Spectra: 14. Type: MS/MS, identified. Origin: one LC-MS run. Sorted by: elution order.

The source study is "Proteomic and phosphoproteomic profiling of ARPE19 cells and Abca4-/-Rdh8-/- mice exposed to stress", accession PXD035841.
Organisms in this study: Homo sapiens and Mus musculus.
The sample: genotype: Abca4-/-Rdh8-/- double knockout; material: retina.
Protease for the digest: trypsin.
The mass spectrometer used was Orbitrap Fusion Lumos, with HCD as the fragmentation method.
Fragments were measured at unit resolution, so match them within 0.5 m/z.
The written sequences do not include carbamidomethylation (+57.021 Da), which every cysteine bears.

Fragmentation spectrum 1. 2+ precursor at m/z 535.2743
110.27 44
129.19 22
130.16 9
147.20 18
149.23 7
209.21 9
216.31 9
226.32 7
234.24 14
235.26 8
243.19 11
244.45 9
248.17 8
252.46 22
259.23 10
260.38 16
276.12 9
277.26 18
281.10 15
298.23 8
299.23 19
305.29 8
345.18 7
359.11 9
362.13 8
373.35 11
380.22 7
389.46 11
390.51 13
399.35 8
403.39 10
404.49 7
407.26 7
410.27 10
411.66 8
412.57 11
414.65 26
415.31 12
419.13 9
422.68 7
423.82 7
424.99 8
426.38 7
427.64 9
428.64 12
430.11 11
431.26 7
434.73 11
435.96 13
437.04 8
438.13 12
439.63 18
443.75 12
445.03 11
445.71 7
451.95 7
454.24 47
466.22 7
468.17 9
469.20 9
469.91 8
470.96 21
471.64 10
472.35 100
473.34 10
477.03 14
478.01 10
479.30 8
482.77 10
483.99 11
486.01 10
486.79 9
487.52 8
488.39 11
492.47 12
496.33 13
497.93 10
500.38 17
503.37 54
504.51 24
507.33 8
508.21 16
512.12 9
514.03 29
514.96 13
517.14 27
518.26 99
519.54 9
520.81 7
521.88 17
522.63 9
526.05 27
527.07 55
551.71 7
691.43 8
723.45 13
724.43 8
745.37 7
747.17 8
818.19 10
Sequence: HNAASQNISK
ID confidence: strong
Elemental formula: C43H72N16O16; Organism: Mus musculus; Observed mass: 1068.534 Da
Ion assignments: 129.19: y1-H2O | 147.20: y1 | 234.24: y2 or b2-H2O | 305.29: b3-H2O | 723.45: b7 | 724.43: b7 iso1

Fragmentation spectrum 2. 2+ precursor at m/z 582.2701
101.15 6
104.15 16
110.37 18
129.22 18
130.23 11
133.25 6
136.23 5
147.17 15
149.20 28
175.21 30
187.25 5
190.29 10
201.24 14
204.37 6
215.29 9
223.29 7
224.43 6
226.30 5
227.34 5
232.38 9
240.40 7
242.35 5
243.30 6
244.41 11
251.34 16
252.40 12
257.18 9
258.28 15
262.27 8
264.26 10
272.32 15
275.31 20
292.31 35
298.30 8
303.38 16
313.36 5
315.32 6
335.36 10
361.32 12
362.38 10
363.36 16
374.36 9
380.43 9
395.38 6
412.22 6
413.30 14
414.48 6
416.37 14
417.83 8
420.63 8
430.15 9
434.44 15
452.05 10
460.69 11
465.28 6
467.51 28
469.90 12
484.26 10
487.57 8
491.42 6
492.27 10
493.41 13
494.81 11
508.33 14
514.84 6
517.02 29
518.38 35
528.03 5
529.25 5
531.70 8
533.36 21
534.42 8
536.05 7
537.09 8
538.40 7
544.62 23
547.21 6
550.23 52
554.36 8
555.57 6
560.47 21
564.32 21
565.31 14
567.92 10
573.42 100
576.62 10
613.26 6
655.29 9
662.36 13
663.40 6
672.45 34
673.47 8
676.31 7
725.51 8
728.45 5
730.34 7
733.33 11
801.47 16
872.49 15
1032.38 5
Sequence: MCAEQQLQR
ID confidence: very strong
Elemental formula: C45H78N16O16S2; Organism: Mus musculus; Observed mass: 1162.526 Da
Ion assignments: 175.21: y1 | 264.26: a2 | 292.31: b2 | 303.38: y2 | 335.36: a3 | 363.36: b3 | 416.37: y3 | 492.27: b4 | 517.02: y8(2+) | 544.62: y4 | 573.42: precursor-H2O(2+) | 672.45: y5 | 673.47: y5 iso1 | 730.34: b6-H2O | 801.47: y6 | 872.49: y7

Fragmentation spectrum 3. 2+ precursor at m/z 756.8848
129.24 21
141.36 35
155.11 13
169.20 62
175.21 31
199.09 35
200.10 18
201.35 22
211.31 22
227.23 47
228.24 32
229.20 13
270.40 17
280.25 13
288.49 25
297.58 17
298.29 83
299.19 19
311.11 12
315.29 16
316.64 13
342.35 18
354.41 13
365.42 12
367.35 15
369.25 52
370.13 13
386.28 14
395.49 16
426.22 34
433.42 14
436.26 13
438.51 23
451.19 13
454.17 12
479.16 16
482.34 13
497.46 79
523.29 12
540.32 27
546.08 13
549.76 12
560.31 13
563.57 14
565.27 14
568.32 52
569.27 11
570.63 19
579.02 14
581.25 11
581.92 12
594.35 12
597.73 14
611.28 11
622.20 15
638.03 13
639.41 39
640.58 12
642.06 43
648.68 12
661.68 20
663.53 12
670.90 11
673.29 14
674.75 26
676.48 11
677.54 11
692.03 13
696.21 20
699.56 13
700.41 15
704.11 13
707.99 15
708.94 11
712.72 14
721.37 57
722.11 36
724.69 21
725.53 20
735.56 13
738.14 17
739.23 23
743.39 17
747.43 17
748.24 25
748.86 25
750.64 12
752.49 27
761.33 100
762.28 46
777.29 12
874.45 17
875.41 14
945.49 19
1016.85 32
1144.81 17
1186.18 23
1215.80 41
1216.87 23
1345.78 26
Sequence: APEAQAAISQEELR
ID confidence: very strong
Elemental formula: C63H105N19O24; Organism: Mus musculus; Observed mass: 1511.755 Da
Ion assignments: 141.36: a2 | 169.20: b2 | 175.21: y1 | 270.40: a3 or y2-H2O | 280.25: b3-H2O | 288.49: y2 | 298.29: b3 | 369.25: b4 | 370.13: b4 iso1 | 497.46: b5 | 540.32: a6 | 568.32: b6 | 569.27: b6 iso1 | 639.41: b7 | 640.58: b7 iso1 | 721.37: y13(2+) | 735.56: b8-NH3 | 748.24: precursor-H2O(2+) | 752.49: b8 | 761.33: y6 | 762.28: y6 iso1 | 874.45: y7 | 945.49: y8 | 1016.85: y9 | 1144.81: y10 | 1215.80: y11 | 1216.87: y11 iso1

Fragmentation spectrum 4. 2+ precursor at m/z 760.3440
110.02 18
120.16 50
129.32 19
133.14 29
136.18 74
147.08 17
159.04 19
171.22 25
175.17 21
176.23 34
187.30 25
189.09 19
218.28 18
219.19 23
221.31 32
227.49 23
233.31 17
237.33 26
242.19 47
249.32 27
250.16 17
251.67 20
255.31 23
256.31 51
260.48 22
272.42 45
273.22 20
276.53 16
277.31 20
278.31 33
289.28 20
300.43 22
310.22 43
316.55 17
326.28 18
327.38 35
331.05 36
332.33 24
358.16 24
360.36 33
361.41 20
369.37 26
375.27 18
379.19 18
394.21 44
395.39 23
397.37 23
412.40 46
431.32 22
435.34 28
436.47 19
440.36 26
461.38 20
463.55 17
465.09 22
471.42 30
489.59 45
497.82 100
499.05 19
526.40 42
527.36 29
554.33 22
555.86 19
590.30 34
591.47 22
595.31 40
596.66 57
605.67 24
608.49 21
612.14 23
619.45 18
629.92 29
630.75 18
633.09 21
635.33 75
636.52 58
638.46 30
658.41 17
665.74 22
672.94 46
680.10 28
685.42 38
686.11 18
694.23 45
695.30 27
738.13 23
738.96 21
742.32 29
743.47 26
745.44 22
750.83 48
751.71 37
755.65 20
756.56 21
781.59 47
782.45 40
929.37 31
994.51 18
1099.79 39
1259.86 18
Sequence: FTYNPM(ox)DPLDYK
ID confidence: very strong
Elemental formula: C70H98N14O22S; Observed mass: 1518.673 Da
Ion assignments: 129.32: y1-H2O | 136.18: imm(Y) | 147.08: y1 | 221.31: a2 | 249.32: b2 | 310.22: y2 | 412.40: b3 | 497.82: y8(2+) | 526.40: b4 | 635.33: y5 | 994.51: y8

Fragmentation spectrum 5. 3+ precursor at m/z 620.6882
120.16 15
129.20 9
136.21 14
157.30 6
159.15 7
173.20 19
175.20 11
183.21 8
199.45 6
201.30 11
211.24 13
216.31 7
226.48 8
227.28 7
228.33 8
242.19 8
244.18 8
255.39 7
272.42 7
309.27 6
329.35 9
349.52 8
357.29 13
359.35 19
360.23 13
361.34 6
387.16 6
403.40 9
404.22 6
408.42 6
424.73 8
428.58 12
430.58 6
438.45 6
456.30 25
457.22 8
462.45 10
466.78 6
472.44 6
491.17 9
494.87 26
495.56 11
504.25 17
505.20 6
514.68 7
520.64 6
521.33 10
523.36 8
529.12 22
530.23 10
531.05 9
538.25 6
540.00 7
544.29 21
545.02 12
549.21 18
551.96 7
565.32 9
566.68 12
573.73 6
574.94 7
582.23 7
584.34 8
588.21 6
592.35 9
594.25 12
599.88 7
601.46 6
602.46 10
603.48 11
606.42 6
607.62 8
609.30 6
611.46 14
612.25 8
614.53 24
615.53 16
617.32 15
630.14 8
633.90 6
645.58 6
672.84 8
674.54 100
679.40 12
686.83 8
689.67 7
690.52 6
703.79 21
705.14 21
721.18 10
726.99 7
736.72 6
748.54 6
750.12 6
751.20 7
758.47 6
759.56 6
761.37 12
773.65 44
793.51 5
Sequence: IGLHSGPVVAGVVGLTMPR
ID confidence: very strong
Elemental formula: C83H142N24O22S; Observed mass: 1859.043 Da
Ion assignments: 175.20: y1 | 211.24: b4(2+) | 403.40: y3 or b4-H2O | 494.87: b11(2+) | 504.25: y4 | 505.20: y4 iso1 | 544.29: b12(2+) | 565.32: b6 | 594.25: b13(2+) | 617.32: y5 | 674.54: y6 | 761.37: b8 | 773.65: y7

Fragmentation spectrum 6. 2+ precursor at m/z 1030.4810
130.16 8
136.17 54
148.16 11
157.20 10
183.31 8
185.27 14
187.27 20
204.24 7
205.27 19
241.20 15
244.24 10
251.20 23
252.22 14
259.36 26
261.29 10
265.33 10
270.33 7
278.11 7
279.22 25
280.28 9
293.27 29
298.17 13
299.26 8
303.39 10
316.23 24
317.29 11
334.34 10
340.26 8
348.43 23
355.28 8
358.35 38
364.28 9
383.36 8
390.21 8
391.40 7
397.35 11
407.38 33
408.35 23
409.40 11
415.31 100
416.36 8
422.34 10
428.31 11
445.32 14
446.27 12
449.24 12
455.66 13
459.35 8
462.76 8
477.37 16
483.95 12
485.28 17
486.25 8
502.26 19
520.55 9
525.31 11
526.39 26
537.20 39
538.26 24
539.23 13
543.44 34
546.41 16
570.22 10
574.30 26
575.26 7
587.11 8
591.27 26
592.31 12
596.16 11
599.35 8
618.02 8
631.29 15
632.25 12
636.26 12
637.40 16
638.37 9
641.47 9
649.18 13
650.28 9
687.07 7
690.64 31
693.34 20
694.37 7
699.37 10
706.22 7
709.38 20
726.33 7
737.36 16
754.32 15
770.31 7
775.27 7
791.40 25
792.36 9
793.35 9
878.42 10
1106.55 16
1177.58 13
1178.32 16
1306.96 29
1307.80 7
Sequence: LAYENYEADLSTFQGPGGK
ID confidence: very strong
Elemental formula: C92H134N22O32; Organism: Mus musculus; Observed mass: 2058.947 Da
Ion assignments: 130.16: y1-NH3 | 136.17: imm(Y) | 157.20: a2 | 185.27: b2 | 187.27: y2-NH3 | 204.24: y2 | 244.24: y3-NH3 | 261.29: y3 | 340.26: y4-H2O | 348.43: b3 | 358.35: y4 | 397.35: y5-H2O | 415.31: y5 | 416.36: y5 iso1 | 459.35: b4-H2O | 477.37: b4 | 525.31: y6-H2O | 526.39: y6-NH3 | 543.44: y6 | 574.30: b5-NH3 | 575.26: b5-NH3 iso1 | 591.27: b5 | 592.31: b5 iso1 | 690.64: y7 | 737.36: b6-NH3 | 754.32: b6 | 791.40: y8 | 792.36: y8 iso1 | 878.42: y9 | 1106.55: y11 | 1177.58: y12

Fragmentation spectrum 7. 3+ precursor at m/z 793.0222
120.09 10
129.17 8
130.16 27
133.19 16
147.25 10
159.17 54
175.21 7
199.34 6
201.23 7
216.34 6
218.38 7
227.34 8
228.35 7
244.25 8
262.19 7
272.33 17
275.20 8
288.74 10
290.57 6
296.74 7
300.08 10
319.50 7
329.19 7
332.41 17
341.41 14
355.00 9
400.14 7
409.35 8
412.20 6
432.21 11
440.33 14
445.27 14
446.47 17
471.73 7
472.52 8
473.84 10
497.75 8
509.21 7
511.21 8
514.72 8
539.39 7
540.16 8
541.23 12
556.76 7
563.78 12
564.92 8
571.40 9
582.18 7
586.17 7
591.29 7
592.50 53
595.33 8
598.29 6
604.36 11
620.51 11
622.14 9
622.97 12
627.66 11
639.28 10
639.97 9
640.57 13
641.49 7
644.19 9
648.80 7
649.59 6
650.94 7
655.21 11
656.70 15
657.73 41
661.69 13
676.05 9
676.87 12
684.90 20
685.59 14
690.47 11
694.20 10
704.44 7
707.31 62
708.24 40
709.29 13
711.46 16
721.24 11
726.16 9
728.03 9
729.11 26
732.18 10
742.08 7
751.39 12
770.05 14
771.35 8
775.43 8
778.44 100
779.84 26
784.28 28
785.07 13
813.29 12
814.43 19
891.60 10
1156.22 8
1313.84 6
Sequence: LSPENVAGACEDGWLADCGSLR
ID confidence: very strong
Elemental formula: C98H153N29O36S2; Organism: Mus musculus; Observed mass: 2376.045 Da
Ion assignments: 159.17: imm(W) | 175.21: y1 | 201.23: b2 | 296.74: y5(2+) | 409.35: b4-H2O | 432.21: y4 | 446.47: y8(2+) | 539.39: y9(2+) | 541.23: b5 | 592.50: y5 | 640.57: b6 | 641.49: b6 iso1 | 650.94: b13(2+) | 707.31: y6 | 711.46: b7 | 751.39: b8-NH3 | 770.05: y13(2+) | 778.44: y7 | 891.60: y8

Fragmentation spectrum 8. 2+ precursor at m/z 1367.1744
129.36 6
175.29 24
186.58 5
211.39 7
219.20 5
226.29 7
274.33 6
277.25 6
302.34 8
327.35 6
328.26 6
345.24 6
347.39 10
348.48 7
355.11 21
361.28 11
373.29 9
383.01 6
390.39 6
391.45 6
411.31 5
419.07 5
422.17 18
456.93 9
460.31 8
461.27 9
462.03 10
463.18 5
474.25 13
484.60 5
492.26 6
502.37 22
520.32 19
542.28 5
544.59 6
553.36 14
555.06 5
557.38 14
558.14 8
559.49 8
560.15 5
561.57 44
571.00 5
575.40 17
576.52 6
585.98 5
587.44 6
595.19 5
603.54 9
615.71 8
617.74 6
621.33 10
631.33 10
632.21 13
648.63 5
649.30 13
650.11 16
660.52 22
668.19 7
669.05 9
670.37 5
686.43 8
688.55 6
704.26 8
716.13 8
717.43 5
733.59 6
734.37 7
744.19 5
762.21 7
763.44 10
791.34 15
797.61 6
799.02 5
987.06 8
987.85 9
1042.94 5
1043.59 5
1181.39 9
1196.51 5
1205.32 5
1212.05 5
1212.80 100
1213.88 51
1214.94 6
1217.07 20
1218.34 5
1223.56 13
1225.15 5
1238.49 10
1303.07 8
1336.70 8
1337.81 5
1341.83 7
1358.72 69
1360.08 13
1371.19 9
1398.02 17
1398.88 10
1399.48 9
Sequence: EGDAFELTCEAIGKPQPVMVTWVR
ID confidence: very strong
Elemental formula: C121H189N31O37S2; Organism: Mus musculus; Observed mass: 2732.334 Da
Ion assignments: 175.29: y1 | 302.34: b3 | 345.24: a4 | 355.11: b4-H2O | 373.29: b4 | 460.31: y3 | 492.26: a5 | 502.37: b5-H2O | 520.32: b5 | 561.57: y4 | 621.33: a6 | 631.33: b6-H2O | 649.30: b6 | 660.52: y5 | 734.37: a7 | 791.34: y6 or y14(2+) | 987.85: y8 | 1181.39: y20(2+) | 1212.80: y10 | 1213.88: y10 iso1 | 1217.07: y21(2+) | 1223.56: b11 | 1336.70: b12 | 1337.81: b12 iso1 | 1398.02: y12 | 1398.88: y12 iso1

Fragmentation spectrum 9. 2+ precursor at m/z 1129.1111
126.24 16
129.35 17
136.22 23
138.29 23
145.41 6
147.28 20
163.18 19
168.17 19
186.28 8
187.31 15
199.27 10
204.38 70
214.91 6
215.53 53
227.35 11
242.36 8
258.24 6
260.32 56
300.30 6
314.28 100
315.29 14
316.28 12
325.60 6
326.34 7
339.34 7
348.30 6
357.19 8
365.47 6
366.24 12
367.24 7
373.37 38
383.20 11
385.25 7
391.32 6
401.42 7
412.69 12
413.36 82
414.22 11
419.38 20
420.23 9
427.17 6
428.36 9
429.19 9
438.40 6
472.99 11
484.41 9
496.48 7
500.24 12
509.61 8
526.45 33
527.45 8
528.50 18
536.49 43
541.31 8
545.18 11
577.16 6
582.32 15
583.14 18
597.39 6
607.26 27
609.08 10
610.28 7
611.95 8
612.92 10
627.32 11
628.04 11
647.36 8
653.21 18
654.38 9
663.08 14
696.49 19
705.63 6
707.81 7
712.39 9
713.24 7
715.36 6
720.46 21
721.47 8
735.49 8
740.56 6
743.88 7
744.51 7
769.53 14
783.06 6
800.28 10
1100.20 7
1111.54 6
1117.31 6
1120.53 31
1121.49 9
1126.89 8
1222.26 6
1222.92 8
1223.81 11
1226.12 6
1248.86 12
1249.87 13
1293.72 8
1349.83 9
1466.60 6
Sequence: DVVVLTSGHTGGVAEDIAYILK
ID confidence: very strong
Elemental formula: C101H165N25O33; Observed mass: 2256.208 Da
Ion assignments: 136.22: imm(Y) | 147.28: y1 | 187.31: a2 | 242.36: y2-H2O | 260.32: y2 | 314.28: b3 | 373.37: y3 | 413.36: b4 | 414.22: b4 iso1 | 526.45: b5 | 527.45: b5 iso1 | 536.49: y4 | 611.95: b13(2+) | 696.49: b7-H2O | 720.46: y6 | 721.47: y6 iso1 | 769.53: b16(2+) | 1120.53: precursor-H2O(2+) | 1248.86: y12 | 1293.72: b14 | 1349.83: y13

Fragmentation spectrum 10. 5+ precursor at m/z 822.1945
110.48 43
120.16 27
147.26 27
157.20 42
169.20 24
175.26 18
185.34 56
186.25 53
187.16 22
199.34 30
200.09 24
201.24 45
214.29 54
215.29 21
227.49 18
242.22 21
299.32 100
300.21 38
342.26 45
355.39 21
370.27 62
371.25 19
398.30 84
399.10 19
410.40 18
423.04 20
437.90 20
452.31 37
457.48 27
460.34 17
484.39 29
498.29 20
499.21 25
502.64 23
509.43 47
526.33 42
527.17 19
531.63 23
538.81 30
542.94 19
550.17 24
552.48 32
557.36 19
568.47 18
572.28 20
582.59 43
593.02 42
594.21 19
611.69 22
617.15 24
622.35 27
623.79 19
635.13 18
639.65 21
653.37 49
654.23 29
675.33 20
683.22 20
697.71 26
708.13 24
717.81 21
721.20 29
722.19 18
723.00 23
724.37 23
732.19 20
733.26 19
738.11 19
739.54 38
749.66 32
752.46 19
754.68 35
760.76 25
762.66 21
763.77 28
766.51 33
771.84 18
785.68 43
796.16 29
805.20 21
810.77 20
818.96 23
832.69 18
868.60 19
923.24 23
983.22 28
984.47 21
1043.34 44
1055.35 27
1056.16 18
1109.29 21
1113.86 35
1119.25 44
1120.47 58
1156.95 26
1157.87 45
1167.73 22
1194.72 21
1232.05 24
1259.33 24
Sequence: LANVQLLDIDGGFVHSDGAISCHDM(ox)FDFLHLTGGGYAK
ID confidence: strong
Elemental formula: C182H272N48O57S2; Organism: Mus musculus; Observed mass: 4105.936 Da
Ion assignments: 120.16: imm(F) | 147.26: y1 | 157.20: a2 | 299.32: b3 | 398.30: b4 | 399.10: b4 iso1 | 452.31: y9(2+) | 526.33: b5 | 527.17: b5 iso1 | 552.48: y6 | 582.59: y11(2+) | 653.37: y7 | 752.46: b7 | 766.51: y8 | 818.96: precursor-H2O(5+) | 1043.34: y29(3+) | 1119.25: y31(3+) | 1156.95: y21(2+) or y32(3+) | 1259.33: b24-H2O(2+)

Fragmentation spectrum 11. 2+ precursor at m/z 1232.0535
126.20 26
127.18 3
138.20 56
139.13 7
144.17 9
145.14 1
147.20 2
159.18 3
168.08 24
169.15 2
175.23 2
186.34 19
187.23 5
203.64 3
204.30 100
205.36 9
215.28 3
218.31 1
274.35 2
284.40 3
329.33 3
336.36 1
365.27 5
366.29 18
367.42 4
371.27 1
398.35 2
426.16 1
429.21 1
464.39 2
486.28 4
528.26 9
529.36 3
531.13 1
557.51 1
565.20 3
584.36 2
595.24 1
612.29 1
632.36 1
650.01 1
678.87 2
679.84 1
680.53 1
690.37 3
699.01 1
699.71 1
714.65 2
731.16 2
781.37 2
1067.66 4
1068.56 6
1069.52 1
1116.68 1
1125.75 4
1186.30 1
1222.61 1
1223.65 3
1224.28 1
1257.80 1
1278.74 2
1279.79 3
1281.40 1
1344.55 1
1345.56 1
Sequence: TINPWSDSSMSAEEFTDTVFAK
ID confidence: strong
Elemental formula: C108H159N25O39S; Organism: Mus musculus; Observed mass: 2462.092 Da
Ion assignments: 159.18: imm(W) | 215.28: b2 | 329.33: b3 | 365.27: y3 | 398.35: a4 | 565.20: y5 | 584.36: a5

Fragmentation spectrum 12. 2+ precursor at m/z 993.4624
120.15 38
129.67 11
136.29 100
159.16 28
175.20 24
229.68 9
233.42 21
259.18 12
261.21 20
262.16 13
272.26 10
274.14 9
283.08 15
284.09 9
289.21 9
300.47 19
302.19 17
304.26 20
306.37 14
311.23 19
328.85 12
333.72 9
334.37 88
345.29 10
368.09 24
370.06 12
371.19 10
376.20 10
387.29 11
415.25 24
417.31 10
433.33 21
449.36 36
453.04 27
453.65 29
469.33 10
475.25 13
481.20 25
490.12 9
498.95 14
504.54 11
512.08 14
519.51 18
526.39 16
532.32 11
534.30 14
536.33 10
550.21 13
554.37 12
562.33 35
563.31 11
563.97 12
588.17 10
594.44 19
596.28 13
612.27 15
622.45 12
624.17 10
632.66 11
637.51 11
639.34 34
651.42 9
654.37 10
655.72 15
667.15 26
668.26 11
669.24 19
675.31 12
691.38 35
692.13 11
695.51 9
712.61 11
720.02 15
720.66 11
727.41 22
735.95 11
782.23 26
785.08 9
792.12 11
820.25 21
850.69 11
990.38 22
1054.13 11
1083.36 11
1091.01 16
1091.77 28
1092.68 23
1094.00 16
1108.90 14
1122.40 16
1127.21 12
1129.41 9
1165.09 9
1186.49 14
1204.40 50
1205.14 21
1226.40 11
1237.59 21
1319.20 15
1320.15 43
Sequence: LGYFWDLTGIEEEEER
ID confidence: very strong
Elemental formula: C90H128N20O31; Observed mass: 1984.910 Da
Ion assignments: 120.15: imm(F) | 136.29: imm(Y) | 159.16: imm(W) | 175.20: y1 | 304.26: y2 | 306.37: a3 | 334.37: b3 | 415.25: y3-H2O | 433.33: y3 | 481.20: b4 | 562.33: y4 | 563.31: y4 iso1 | 639.34: a5 | 691.38: y5 | 782.23: b6 | 820.25: y6 | 990.38: y8 | 1204.40: y10

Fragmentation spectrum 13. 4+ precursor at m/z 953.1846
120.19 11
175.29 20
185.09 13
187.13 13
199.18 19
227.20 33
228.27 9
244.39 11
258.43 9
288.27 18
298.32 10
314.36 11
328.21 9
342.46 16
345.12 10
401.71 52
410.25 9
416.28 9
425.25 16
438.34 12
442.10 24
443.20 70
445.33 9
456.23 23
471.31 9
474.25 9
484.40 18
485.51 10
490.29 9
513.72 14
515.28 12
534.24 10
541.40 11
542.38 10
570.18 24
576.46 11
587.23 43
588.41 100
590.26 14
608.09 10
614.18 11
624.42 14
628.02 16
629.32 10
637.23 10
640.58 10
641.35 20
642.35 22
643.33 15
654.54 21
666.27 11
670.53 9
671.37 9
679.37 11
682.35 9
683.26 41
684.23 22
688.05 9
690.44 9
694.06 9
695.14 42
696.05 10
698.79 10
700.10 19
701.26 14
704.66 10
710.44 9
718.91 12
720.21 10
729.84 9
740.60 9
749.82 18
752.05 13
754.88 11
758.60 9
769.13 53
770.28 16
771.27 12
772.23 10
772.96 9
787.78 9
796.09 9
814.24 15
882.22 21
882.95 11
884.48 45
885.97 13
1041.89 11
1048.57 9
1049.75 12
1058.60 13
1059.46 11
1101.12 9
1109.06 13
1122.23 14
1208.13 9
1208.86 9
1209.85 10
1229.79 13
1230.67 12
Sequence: DPDQGGAQIPEPCGTGDPGSAEASGTQDTEPSLWLLR
ID confidence: strong
Elemental formula: C159H245N45O62S; Organism: Mus musculus; Observed mass: 3808.709 Da
Ion assignments: 185.09: a2 | 288.27: y2 | 328.21: b3 | 443.20: y7(2+) | 456.23: b4 | 570.18: b6 | 587.23: y4 | 641.35: b7 | 683.26: b13(2+) or y5-NH3 | 769.13: b8 | 770.28: b8 iso1 | 882.22: b9 | 884.48: y7 | 1229.79: y10 | 1230.67: y10 iso1

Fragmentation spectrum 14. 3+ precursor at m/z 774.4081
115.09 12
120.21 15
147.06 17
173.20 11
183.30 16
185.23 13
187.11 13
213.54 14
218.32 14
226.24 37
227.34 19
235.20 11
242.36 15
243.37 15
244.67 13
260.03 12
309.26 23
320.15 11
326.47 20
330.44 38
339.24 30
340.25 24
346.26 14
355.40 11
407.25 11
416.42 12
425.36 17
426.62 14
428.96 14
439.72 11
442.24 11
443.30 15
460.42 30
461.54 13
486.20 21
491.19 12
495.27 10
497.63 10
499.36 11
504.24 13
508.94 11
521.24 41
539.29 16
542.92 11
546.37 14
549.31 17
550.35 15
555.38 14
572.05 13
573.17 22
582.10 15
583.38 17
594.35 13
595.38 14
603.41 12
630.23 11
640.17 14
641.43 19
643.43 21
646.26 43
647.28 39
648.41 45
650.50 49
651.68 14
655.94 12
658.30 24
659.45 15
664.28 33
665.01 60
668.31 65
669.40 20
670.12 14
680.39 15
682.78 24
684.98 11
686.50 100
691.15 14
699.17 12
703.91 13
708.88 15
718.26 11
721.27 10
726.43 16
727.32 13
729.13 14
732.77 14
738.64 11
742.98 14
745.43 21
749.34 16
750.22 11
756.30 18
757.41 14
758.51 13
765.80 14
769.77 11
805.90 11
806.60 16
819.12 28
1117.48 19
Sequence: FSLPQLPPNPLEQDVWNQAK
ID confidence: strong
Elemental formula: C107H161N27O31; Organism: Mus musculus; Observed mass: 2320.202 Da
Ion assignments: 147.06: y1 | 218.32: y2 | 235.20: b2 | 320.15: a3 | 346.26: y3 | 460.42: y4 | 461.54: y4 iso1 | 546.37: b10(2+) | 646.26: y5 | 664.28: y11(2+) | 668.31: b6-H2O | 669.40: b6-H2O iso1 | 686.50: b6 | 745.43: y6 | 1117.48: y9